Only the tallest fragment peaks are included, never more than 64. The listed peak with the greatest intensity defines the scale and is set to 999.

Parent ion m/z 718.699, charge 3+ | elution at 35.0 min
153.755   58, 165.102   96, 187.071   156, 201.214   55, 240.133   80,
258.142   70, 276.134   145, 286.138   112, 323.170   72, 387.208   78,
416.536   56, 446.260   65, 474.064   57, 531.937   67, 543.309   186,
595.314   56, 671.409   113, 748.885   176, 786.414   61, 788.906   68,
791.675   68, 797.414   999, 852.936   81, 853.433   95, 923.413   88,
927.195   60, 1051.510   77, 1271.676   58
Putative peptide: EGVFQPPQAAQSQDKPGLEK - good
Theoretical neutral mass: 2153.0753 Da | Bonds covered: 8 of 19 | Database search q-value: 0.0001 | Source protein: Oxidoreductase (ASPBRDRAFT_176417, A0A1L9UMG6) | Residues: 8-27 | Organism: Aspergillus brasiliensis | Measured neutral mass: 2153.075 Da
Explained peaks: 187.071 b2, 258.142 a3, 276.134 int FQ, 286.138 b3, 323.170 int QPP, 446.260 y4, 543.309 y5, 671.409 y6, 748.885 y14²⁺, 788.906 y15-NH3²⁺, 797.414 y15²⁺, 852.936 y16-NH3²⁺, 853.433 y16-NH3²⁺+i, 1271.676 y12

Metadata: The analysed material came from Aspergillus brasiliensis CBS 101740. Sample conditions: strain: CBS 101740; material: conidia; treatment: pulsed light; dose: 1.24 J/cm2. Protein cleavage by trypsin. Mass spectrometer: Q Exactive HF.